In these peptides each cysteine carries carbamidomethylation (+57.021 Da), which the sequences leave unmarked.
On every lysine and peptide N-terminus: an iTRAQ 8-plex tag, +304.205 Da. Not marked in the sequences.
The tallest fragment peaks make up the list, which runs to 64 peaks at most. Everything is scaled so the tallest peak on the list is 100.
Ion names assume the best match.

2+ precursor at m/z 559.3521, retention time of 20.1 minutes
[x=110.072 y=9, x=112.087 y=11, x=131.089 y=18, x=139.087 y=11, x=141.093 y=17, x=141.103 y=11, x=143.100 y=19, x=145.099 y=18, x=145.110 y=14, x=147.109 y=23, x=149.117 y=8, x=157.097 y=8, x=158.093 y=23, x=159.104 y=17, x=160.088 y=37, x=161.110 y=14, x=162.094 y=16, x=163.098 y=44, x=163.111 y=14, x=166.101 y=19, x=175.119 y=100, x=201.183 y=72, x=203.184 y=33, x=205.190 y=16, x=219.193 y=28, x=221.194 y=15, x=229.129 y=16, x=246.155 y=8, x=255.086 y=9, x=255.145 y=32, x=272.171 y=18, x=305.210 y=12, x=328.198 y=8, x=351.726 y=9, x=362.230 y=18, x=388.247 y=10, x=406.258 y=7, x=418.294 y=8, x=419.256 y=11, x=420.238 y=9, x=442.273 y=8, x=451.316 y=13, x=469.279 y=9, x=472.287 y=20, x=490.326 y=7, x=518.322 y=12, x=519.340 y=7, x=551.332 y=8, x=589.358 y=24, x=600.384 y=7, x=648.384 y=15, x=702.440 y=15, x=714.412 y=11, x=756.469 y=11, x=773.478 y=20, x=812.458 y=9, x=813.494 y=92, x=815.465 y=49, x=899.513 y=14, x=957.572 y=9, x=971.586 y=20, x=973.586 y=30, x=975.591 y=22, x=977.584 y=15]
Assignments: 175.12 y1 +R | 246.16 y2 +A | 600.38 y6 | 756.47 y8 +GV | 362.23 b1 +G | 419.26 b2 +G | 518.32 b3 +V | 589.36 b4 +A | 702.44 b5 +L | 773.48 b6 +A | 158.09 y1-NH3 | 229.13 y2-NH3 | 328.20 y3-NH3 | 490.33 a3 | 112.09 imm R-NH3 | 305.21 intact tag
Likeliest peptide: GGVALAVAR (0.99)
Calculated monoisotopic mass: 1116.6922 Da
Bond coverage: 8 of 8
From protein: Signal recognition particle receptor FtsY (ftsY, B0JNC6)
Protein positions: 409-417
Protein's organism: Microcystis aeruginosa
Neutral mass: 1116.690 Da

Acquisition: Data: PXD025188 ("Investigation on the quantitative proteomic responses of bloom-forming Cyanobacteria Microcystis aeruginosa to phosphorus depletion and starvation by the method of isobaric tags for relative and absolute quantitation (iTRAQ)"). Taxonomy: Microcystis aeruginosa. The study asks how phosphorus limitation changes the proteome of the bloom-forming cyanobacterium Microcystis aeruginosa FACHB-905 and its microcystin production. Cultures were grown for 7 days at 5.4, 0.054 or 0 mg/L phosphorus, and biological replicates were combined in one 8-plex iTRAQ experiment. The runs are the 15 SCX fractions of that single labelled mixture. Cells ground in liquid nitrogen, TCA/acetone precipitation, SDT lysis, FASP trypsin digestion, 8-plex iTRAQ labelling, pooled, SCX fractionation into 15 fractions, C18 nanoLC-MS/MS (60 min) on Q Exactive, positive mode, top-10 HCD. Conditions of this sample: strain: FACHB-905; material: cells; medium: BG-11 with varied phosphorus; time: 7 days; mixed conditions: phosphorus 5.4 mg/L (2 replicates), 0.054 mg/L (3 replicates), 0 mg/L (3 replicates); fraction: SCX fraction 5. Protease used: trypsin. Setup: Q Exactive HF, HCD.